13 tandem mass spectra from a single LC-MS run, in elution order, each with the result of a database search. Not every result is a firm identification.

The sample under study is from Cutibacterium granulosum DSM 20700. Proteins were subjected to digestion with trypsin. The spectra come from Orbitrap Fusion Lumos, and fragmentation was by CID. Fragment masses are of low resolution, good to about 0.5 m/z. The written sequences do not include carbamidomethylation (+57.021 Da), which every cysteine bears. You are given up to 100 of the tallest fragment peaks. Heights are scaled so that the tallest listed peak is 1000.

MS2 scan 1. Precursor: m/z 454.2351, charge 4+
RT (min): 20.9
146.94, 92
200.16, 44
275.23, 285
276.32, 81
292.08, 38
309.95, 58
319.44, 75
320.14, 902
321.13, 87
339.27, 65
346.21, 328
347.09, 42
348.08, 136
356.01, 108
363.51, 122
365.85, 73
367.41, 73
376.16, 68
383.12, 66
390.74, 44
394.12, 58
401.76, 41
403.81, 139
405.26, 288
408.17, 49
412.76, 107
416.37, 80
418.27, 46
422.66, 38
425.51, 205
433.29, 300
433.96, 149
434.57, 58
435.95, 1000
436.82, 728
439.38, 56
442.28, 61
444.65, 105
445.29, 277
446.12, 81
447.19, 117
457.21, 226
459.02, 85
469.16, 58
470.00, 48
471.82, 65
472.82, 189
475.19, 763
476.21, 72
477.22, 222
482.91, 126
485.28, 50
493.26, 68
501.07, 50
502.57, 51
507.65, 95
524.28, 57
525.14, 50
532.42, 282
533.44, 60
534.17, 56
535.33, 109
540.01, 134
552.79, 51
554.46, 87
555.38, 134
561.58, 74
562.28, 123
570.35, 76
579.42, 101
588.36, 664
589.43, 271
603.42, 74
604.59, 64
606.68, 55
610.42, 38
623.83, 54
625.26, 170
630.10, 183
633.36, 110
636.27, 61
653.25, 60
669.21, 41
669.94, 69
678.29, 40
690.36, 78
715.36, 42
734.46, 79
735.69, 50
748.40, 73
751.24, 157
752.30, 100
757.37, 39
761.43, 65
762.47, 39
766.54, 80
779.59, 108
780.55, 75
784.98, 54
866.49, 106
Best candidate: no reliable match

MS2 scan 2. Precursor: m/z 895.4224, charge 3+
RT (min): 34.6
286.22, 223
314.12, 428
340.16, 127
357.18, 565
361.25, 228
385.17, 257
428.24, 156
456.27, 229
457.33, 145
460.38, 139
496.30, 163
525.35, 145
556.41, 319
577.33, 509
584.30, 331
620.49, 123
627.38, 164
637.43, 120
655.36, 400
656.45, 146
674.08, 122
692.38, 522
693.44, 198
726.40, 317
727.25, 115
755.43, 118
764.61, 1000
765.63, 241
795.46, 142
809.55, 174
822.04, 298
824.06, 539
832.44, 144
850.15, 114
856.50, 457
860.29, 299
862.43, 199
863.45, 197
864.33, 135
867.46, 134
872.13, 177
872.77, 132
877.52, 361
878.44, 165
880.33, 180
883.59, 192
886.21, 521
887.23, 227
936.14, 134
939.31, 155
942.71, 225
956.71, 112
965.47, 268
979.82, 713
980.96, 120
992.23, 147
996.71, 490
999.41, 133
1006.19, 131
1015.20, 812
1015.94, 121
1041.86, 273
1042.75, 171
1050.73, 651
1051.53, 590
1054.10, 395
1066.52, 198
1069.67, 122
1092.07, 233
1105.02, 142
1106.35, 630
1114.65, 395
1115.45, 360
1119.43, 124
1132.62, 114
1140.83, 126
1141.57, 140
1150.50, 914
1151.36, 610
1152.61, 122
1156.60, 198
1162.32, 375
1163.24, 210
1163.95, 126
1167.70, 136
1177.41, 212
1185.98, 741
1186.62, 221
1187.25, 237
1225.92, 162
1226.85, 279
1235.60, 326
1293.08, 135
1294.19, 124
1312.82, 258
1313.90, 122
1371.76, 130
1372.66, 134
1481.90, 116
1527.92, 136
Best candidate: unknown

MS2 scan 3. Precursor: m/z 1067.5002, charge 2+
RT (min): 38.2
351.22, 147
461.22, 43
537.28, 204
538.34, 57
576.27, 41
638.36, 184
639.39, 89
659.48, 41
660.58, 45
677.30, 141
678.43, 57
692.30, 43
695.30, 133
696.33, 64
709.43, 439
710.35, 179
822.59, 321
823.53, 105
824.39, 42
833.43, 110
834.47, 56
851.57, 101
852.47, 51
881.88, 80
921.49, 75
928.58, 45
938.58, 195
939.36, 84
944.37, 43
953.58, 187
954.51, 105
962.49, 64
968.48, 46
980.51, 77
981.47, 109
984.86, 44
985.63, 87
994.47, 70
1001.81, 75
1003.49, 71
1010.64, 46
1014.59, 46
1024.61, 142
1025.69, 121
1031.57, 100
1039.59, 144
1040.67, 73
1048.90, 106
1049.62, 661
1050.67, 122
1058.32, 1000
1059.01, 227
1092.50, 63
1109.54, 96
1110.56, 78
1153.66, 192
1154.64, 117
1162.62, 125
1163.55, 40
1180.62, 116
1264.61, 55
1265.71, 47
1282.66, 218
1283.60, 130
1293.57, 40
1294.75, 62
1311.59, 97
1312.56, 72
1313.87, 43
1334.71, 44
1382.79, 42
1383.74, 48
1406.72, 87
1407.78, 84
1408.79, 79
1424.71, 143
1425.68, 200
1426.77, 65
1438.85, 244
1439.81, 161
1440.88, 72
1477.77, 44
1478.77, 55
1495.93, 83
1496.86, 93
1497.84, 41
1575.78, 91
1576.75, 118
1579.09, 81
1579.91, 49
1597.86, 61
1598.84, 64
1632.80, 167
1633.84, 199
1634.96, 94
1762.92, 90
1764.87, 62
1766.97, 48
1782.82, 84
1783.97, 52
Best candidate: not identified

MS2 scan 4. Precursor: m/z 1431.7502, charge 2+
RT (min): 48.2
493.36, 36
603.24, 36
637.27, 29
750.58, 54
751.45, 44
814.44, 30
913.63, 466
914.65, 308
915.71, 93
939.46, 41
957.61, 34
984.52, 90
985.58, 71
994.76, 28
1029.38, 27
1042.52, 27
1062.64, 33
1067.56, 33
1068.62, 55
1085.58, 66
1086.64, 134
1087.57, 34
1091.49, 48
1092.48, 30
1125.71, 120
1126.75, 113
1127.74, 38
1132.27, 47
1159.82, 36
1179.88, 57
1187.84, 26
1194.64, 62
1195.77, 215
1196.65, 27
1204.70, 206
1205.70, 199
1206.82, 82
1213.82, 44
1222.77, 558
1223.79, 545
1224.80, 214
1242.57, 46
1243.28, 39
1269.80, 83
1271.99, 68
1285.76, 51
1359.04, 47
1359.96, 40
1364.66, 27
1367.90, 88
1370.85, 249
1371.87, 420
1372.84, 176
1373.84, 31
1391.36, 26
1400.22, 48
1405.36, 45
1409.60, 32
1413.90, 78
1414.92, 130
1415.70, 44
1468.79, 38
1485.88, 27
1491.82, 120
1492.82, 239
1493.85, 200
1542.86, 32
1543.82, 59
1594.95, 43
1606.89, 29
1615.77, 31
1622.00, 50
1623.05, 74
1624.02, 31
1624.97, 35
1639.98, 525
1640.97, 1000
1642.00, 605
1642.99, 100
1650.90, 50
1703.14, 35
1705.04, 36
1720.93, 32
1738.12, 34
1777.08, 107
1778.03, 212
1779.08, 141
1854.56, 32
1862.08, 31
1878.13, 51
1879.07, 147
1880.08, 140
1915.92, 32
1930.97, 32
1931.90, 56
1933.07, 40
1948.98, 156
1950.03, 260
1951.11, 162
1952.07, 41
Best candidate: not identified

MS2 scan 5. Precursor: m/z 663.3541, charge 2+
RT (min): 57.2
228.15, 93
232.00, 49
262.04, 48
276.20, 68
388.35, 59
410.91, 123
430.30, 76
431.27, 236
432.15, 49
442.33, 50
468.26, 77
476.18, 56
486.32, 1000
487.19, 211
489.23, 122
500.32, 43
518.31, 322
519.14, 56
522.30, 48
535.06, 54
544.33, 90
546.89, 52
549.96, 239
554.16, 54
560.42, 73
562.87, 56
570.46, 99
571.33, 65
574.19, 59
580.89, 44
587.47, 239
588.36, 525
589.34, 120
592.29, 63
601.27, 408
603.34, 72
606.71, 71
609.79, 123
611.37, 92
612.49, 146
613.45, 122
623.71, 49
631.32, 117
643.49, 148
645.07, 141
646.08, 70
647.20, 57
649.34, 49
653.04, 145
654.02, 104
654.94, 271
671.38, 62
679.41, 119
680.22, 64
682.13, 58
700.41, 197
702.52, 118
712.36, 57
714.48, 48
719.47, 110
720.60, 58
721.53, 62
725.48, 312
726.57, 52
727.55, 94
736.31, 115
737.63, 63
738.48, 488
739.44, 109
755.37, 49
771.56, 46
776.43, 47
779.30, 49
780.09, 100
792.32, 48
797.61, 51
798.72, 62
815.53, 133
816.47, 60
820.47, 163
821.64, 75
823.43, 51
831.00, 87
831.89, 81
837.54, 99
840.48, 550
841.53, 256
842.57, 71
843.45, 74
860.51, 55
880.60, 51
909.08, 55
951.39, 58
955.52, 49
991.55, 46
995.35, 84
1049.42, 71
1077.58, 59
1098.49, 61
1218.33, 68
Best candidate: none found

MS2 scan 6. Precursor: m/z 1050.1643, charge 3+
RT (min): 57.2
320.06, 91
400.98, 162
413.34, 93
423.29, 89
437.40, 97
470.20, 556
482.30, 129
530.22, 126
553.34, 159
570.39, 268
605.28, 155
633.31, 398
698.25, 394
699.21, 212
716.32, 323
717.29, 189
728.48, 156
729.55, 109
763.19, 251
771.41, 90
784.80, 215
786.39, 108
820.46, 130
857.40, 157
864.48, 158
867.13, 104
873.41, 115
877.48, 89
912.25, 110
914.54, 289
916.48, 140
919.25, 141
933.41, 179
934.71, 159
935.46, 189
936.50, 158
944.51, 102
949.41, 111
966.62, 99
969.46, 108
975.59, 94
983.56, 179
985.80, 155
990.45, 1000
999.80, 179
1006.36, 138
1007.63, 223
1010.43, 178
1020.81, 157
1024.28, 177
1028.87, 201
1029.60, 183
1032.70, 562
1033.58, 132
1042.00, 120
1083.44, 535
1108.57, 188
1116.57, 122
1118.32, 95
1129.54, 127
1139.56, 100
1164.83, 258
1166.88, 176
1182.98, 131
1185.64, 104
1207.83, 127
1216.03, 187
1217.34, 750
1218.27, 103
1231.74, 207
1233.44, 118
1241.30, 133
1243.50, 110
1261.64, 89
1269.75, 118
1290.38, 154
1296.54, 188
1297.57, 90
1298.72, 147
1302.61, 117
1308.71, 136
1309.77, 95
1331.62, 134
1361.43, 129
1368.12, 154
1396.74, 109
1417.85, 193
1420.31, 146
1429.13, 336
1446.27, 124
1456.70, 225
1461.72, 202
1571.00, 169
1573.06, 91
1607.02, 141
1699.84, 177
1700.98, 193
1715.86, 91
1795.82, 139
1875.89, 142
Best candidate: RLMADGASFDTDDAGDIDLHLEGGHHARR
Confidence: favoured
Next best: none found
Identified fragments:
990.45 b19(2+)
1217.34 y22(2+)
1032.70 y9
698.25 b13(2+) or b7-NH3
716.32 y6-NH3
717.29 y6-NH3 iso1
935.46 y17(2+)
1033.58 y9 iso1
949.41 b9
877.48 y16(2+)

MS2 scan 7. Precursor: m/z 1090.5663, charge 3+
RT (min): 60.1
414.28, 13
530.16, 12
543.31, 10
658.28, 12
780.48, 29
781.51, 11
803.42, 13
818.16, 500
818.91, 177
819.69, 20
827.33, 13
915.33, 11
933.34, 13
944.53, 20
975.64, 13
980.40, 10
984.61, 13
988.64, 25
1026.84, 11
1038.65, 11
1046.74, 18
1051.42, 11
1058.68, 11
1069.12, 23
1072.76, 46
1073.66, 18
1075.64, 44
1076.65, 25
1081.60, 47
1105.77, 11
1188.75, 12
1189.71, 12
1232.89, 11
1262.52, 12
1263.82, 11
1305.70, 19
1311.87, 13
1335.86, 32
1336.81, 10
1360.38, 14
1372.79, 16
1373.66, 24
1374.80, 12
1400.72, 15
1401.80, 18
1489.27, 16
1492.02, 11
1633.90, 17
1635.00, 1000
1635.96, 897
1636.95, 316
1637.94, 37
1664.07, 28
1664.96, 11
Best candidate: unassigned

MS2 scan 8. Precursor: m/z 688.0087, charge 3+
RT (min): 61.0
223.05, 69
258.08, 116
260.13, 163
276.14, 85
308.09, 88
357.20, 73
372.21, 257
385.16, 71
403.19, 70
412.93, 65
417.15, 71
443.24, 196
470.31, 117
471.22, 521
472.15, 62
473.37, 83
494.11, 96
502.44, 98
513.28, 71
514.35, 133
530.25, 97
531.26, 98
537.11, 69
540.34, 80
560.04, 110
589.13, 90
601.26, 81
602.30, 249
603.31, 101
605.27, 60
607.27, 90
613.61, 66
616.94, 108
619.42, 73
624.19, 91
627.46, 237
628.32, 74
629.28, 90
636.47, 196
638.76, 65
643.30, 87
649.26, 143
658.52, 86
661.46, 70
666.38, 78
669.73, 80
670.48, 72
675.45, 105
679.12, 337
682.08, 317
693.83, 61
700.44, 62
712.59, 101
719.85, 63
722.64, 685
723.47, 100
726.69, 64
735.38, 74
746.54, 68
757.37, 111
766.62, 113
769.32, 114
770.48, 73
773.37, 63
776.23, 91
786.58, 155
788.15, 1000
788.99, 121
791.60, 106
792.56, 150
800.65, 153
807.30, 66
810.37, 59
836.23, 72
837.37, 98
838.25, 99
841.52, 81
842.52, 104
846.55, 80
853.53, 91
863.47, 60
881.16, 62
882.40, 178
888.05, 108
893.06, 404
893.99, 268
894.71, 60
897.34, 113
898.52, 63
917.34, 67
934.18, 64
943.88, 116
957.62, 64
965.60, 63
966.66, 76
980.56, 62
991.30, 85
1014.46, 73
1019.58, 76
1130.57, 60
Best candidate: QFLVMGDFNIAHENADLK
Confidence: secure
Next best: none found
Calculated monoisotopic mass: 2060.9990 Da
Bonds covered: 8 of 17
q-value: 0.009
Identified fragments:
788.15 y14(2+)
722.64 y13(2+)
471.22 b4-NH3
893.06 b16-H2O(2+)
682.08 precursor-H2O(3+)
372.21 b3-NH3
602.30 b5-NH3
636.47 y11(2+)
260.13 y2
470.31 b4-H2O
258.08 b2-H2O
897.34 y8
603.31 b5-NH3 iso1
837.37 y15(2+)
276.14 b2
601.26 b5-H2O
619.42 b5
357.20 y3-H2O
898.52 y8 iso1
773.37 b7-H2O
472.15 b4-NH3 iso1
693.83 y12(2+)

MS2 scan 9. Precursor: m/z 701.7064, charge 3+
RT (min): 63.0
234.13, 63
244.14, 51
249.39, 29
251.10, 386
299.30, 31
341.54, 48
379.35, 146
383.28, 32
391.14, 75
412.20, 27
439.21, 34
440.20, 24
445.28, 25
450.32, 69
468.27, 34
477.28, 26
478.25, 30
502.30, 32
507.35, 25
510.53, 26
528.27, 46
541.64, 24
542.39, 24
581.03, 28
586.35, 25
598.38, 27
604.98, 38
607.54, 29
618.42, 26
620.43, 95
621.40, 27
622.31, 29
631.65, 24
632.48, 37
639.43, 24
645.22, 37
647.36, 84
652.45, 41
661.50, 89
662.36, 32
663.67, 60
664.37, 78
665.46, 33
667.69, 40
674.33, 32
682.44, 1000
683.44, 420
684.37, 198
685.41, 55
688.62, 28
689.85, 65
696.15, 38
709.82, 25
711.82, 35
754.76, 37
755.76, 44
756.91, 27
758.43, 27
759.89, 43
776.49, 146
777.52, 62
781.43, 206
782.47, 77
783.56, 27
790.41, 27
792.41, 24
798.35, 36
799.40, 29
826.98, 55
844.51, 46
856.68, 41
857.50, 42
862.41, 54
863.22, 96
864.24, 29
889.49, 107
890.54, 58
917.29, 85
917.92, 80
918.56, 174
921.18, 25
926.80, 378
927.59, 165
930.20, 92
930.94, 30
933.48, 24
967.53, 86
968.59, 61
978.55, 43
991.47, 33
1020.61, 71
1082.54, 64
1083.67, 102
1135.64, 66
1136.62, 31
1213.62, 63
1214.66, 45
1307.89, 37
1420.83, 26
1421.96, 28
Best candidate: none found

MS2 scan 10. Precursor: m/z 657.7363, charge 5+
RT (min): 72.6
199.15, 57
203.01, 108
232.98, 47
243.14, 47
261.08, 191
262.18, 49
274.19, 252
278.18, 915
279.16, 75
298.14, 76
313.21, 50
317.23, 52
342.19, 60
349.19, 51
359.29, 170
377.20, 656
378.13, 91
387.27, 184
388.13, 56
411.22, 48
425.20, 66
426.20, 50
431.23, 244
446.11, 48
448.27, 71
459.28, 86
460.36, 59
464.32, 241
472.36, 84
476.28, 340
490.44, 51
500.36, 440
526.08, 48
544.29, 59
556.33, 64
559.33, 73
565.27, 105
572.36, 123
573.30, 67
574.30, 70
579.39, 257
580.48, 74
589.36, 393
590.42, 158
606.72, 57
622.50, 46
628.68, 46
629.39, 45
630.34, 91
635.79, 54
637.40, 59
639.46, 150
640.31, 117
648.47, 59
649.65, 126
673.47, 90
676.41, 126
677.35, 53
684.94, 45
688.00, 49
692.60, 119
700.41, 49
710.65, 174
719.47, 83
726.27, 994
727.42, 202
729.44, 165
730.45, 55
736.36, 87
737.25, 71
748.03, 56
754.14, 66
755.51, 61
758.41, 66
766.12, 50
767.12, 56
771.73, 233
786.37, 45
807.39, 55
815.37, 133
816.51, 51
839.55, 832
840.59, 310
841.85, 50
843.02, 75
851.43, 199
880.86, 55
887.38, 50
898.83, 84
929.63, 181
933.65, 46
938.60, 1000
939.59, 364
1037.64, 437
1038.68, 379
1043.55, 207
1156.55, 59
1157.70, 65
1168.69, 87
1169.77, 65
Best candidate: AMALIEEGIDLIVVDTAHGHTQGELDMIHR
Confidence: probable
Next best: none found
Calculated monoisotopic mass: 3283.6329 Da
Bonds covered: 11 of 29
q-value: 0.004
Identified fragments:
500.36 b5
1037.64 b29(3+)
274.19 b3
1043.55 b10 or b20(2+)
387.27 b4
710.65 y19(3+)
359.29 a4
815.37 b8
203.01 b2
472.36 a5
425.20 y3
758.41 b7
556.33 y4
1156.55 b11
388.13 b4 iso1
816.51 b8 iso1
629.39 b6

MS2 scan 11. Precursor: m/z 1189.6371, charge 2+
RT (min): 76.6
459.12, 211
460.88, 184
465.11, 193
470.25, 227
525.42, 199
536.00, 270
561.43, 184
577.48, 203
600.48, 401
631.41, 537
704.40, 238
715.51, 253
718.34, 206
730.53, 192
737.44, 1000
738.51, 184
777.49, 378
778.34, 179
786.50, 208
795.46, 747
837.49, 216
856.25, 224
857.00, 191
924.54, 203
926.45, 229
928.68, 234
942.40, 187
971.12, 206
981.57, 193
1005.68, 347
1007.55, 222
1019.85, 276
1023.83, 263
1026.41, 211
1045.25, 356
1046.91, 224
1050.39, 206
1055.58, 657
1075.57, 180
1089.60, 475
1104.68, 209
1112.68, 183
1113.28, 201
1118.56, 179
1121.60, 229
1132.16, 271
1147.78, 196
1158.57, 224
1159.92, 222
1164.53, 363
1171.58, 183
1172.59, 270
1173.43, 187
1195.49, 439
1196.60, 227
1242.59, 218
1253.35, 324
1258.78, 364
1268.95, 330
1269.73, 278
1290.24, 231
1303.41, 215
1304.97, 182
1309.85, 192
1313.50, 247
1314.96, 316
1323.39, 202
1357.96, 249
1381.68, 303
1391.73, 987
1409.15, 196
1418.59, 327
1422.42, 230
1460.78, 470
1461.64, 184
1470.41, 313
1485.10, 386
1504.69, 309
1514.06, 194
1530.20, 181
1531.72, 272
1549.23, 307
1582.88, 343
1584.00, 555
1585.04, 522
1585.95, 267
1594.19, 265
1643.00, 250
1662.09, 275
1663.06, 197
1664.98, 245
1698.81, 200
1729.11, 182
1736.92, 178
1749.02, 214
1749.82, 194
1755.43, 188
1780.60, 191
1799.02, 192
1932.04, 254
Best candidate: LAALRPDLFIFNLVSGSDNTSK
Confidence: favoured
Next best: none found
Identified fragments:
737.44 b7
795.46 y8
1584.00 b14
1585.04 b14 iso1
1485.10 b13
1005.68 y18(2+)
1268.95 y12
1381.68 y13
1121.60 y11
1007.55 y10
1104.68 y11-NH3
525.42 b5
738.51 b7 iso1
561.43 y11(2+)

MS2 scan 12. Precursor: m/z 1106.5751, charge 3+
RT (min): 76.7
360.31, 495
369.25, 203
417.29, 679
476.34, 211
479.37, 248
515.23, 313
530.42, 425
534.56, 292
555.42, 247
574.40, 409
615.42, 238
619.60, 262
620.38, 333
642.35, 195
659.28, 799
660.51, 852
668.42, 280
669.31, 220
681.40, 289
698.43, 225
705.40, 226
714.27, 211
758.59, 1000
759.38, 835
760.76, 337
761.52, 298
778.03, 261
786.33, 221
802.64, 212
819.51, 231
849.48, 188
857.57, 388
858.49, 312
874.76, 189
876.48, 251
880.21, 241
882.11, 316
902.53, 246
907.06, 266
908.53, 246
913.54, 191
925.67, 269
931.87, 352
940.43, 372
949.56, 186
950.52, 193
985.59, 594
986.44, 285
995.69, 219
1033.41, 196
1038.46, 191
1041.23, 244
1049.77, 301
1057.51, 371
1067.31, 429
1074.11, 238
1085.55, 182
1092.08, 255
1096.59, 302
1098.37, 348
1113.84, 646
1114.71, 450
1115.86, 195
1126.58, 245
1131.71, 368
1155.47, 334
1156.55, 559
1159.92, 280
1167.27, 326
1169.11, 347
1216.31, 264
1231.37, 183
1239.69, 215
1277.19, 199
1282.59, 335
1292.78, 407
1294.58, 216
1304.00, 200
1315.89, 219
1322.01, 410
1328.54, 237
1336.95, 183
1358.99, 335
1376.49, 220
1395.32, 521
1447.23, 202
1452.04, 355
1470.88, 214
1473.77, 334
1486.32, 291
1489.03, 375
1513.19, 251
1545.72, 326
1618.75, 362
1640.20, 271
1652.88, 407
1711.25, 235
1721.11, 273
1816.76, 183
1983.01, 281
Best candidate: no reliable match

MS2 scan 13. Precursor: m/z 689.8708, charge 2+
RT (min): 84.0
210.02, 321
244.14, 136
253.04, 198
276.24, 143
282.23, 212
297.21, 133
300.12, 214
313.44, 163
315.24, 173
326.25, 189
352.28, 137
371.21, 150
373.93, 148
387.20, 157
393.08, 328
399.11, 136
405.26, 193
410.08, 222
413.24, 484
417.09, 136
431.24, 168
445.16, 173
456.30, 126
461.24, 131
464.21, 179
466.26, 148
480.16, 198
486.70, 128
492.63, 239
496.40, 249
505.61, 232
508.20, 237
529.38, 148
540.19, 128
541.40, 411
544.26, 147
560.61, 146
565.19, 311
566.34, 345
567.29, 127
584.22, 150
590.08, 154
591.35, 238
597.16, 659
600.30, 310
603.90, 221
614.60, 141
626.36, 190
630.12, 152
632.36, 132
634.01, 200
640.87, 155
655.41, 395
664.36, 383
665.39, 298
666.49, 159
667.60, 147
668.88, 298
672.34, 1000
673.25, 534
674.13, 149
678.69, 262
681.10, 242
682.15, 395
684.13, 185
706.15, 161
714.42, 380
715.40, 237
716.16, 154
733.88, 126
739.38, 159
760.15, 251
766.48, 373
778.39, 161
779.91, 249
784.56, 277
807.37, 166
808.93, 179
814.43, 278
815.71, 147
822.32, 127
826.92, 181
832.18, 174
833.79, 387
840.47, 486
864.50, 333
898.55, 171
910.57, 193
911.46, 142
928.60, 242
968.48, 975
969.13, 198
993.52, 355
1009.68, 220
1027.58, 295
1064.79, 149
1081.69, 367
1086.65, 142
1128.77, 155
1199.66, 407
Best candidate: unknown